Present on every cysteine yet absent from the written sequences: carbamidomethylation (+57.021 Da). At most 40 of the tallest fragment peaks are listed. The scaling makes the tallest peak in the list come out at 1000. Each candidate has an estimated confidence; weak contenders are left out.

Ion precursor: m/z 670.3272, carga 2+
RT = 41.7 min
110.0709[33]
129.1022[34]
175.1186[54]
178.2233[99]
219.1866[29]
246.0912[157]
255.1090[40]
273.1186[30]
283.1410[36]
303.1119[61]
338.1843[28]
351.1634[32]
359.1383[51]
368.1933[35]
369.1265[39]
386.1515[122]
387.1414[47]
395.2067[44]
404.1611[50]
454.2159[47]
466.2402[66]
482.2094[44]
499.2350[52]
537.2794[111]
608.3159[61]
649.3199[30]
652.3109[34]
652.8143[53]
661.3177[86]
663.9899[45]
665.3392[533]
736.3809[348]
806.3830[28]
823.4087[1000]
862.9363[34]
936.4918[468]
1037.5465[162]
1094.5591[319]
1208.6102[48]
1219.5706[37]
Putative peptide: MNGTLSAGAAAGYR
Posterior probability: 0.99
Other contenders: none in contention
Mods: none
Chemical formula: C55H90N18O19S
Calculated monoisotopic mass: 1338.6350 Da
From protein: Sodium-coupled neutral amino acid transporter 5 (Slc38a5, Q3U1J0)
Protein positions: 16-29
Species: Mus musculus
Peak annotations: 175.1186 y1; 246.0912 b2; 255.1090 NGT-H2O internal; 273.1186 NGT internal; 303.1119 b3; 338.1843 y2; 386.1515 b4-H2O; 395.2067 y3; 404.1611 b4; 466.2402 y4; 499.2350 b5-H2O; 537.2794 y5; 608.3159 y6; 661.3177 precursor-H2O²⁺; 665.3392 y7; 736.3809 y8; 806.3830 y9-NH3; 823.4087 y9; 936.4918 y10; 1037.5465 y11; 1094.5591 y12; 1208.6102 y13

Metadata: Species of origin: Mus musculus. Conditions of this sample: strain: MIN6; material: small extracellular vesicles from beta cells. Enzymatic digestion was performed using trypsin. The spectra come from Orbitrap Fusion Lumos, and fragmentation was by HCD.